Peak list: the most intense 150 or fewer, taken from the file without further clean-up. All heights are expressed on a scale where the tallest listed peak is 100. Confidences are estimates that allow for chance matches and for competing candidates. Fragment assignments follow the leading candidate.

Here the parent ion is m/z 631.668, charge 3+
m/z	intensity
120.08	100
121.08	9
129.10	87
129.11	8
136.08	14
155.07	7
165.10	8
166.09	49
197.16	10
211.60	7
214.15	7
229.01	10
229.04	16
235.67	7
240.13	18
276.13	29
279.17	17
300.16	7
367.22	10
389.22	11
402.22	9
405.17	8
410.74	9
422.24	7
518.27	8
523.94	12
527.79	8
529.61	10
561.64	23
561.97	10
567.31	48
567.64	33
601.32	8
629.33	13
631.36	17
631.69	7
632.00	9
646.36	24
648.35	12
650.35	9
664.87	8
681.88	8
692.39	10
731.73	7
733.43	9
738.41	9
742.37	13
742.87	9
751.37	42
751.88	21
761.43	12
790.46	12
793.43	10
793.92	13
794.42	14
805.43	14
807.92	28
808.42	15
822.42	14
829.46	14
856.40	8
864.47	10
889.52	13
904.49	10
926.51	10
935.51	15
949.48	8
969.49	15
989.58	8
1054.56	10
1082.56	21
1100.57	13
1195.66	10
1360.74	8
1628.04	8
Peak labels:
y1 +F: 166.09
y2 +L: 279.17
y6: 692.39
y7 +H: 829.46
y8 +P: 926.51
y10 +SS: 1100.57
y12 +LF: 1360.74
b5: 646.36
b6 +F: 793.43
b13^2: 751.37
b14^2 +L: 807.92
b15^2 +L: 864.47
y10-18: 1082.56
b2-18: 240.13
b5-17: 629.33
b8-18: 949.48
b13-18^2: 742.37
int FQ: 276.13
int FQL: 389.22
int EFQL: 518.27
int PHGKDL: 648.35
imm F: 120.08
imm F+i: 121.08
b13-18^2+i: 742.87
b13^2+i: 751.88
b14^2+i: 808.42
Potential peptides:
- KEFQLFSSPHGKDLLF 0.99
Matched intensity: 45% | Bonds covered: 9 of 15 | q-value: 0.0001 | Source protein: Serotransferrin (TF, P02787) | Residues whose order the peaks leave open: K1-Q4, G11-D13

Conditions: The biological source of the sample is Homo sapiens. Proteins were subjected to digestion with Lys-N. Which instrument and fragmentation? Orbitrap Eclipse and HCD.